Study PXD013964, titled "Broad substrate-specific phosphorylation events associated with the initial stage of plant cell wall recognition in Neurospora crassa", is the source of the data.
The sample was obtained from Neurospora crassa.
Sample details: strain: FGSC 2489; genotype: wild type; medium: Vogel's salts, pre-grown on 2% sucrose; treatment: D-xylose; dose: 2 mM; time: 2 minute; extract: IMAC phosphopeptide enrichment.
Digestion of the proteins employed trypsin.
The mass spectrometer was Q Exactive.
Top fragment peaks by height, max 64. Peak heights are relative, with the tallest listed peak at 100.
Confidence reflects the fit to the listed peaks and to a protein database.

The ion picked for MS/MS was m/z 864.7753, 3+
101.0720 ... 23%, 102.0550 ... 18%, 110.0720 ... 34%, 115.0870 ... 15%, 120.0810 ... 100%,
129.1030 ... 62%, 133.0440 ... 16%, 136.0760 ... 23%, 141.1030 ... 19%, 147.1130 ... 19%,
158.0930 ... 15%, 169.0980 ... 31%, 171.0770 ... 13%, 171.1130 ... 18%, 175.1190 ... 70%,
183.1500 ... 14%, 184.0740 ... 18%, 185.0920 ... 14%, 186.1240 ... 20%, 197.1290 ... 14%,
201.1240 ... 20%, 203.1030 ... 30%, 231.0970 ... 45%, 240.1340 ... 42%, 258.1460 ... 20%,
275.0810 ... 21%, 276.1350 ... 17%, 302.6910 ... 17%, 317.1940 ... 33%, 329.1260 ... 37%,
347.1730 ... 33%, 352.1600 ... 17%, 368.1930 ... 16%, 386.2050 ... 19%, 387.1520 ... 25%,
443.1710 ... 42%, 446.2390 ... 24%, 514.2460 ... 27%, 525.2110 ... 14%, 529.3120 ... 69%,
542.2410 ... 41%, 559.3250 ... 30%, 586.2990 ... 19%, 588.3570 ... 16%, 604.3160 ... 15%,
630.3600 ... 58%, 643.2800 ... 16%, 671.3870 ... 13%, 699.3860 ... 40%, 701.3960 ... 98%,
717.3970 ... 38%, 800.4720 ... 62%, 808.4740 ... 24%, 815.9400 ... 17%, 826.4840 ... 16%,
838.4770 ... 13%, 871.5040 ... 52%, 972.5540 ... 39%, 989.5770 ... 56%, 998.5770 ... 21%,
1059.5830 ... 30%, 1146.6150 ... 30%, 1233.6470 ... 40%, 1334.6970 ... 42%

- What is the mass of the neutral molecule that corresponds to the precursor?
  From (m/z − 1.00728) × 3 we get 2591.304 Da.

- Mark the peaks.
  101.07 imm Q | 102.06 a1 | 120.08 imm F | 133.04 imm C(cam) | 141.10 int PA-CO | 158.09 y1-NH3 | 169.10 int PA | 171.11 int AV | 175.12 y1 | 185.09 b3-NH3^2 | 201.12 int VT | 240.13 b2-H2O | 258.15 b2 | 275.08 int C(cam)N | 276.14 int QF | 317.19 y3 | 347.17 int QFA | 368.19 b3-H2O | 386.21 b3 | 443.17 int PAC(cam)N | 446.24 y4 | 542.24 int PAC(cam)NV | 559.33 y5 | 586.30 b5-H2O | 604.32 b5 | 630.36 y6 | 699.39 b6-H2O | 701.40 y7 | 717.40 b6 | 800.47 y8 | 871.50 y9 | 972.55 y10 | 1059.58 y11 | 1146.62 y12 | 1233.65 y13 | 1334.70 y14

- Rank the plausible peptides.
  EKQFAIPAC(cam)NVTSSSTAVAALEAAR (confidence 99%)

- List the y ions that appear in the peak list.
  y1, y3, y4, y5, y6, y7, y8, y9, y10, y11, y12, y13 and y14.

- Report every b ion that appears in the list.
  b2, b3, b5 and b6.

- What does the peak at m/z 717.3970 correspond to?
  Peak m/z 717.3970 -> b6: the first 6 residues (EKQFAI), charge 1+.

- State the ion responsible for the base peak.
  Ion: imm F. m/z: 120.0810. Corresponds to the immonium ion of phenylalanine.